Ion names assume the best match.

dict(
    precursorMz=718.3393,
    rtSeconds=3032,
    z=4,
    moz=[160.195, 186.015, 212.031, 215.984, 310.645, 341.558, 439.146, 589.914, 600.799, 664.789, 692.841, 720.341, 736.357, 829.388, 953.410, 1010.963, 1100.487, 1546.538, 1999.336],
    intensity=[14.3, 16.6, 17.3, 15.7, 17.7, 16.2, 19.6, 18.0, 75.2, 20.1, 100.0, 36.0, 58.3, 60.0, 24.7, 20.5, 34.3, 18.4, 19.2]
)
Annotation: y7 720.341; y11(2+) 600.799; y13(2+) +PS 692.841; y14(2+) +S 736.357; y16(2+) +DA 829.388; b9 953.410; b10 +F 1100.487
Best match: AASPHSLC[+57.0215]EFIDASPSPFHVC[+57.0215]ATAAAR, probability 0.90
Calculated monoisotopic mass: 2869.3276 Da | Matched intensity: 65% | Cleavages seen: 7 of 26 | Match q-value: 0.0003 | Source protein: Probable M18 family aminopeptidase 2 (apeB, I7FLC6) | Location: 2-28

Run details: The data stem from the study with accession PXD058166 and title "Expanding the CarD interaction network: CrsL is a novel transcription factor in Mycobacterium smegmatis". Origin (species): Mycolicibacterium smegmatis. The digest was prepared with trypsin. Run on Orbitrap Fusion Lumos, fragmented with HCD.